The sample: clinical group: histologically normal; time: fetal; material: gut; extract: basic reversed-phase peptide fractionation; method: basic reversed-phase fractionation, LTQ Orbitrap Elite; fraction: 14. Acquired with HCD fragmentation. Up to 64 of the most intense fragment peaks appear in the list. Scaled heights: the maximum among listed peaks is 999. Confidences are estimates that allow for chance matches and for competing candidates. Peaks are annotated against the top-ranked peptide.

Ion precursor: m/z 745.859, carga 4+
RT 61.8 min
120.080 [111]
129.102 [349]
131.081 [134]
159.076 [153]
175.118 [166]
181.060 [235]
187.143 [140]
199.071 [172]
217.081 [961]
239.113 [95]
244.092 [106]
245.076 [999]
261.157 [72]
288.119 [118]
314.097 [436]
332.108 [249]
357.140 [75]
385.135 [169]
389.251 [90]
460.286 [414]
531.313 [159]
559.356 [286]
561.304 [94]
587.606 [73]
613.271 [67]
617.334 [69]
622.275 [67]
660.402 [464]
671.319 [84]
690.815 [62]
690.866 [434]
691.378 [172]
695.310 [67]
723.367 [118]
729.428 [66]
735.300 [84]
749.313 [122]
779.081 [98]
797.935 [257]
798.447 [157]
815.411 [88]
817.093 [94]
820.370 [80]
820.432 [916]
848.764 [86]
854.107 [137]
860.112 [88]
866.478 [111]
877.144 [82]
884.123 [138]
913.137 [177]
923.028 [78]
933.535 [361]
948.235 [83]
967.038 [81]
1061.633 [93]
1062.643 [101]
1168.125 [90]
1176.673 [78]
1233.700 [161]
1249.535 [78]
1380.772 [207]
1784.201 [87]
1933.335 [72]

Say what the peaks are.
175.118 = y1 +R, 389.251 = y3 +TL, 460.286 = y4 +A, 559.356 = y5 +V, 660.402 = y6 +T, 820.432 = y7 +C[+57.0215], 933.535 = y8 +L, 1061.633 = y9 +K, 531.313 = y9²⁺, 617.334 = y11²⁺ +GD, 690.866 = y12²⁺ +F, 797.935 = y14²⁺ +TL, 866.478 = y15²⁺ +H, 779.081 = y20³⁺, 817.093 = y21³⁺ +N, 860.112 = y22³⁺ +E, 245.076 = b2 +DE, 332.108 = b3 +S, 314.097 = b3-H2O, 385.135 = b4-H2O, 735.300 = b13-H2O²⁺, 217.081 = a2, 131.081 = int. SA-CO, 159.076 = int. SA, 239.113 = int. HT, 244.092 = int. EN, 288.119 = int. ESA, 120.080 = immonium F, 1062.643 = y9+i

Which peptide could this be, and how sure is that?
#1 DESAENC[+57.0215]DKSLHTLFGDKLC[+57.0215]TVATLR [near certain]

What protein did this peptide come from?
Albumin (ALB, P02768), residues 80 to 105.

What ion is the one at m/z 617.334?
m/z 617.334 = y11²⁺; the last 11 residues (GDKLCTVATLR), charge 2+.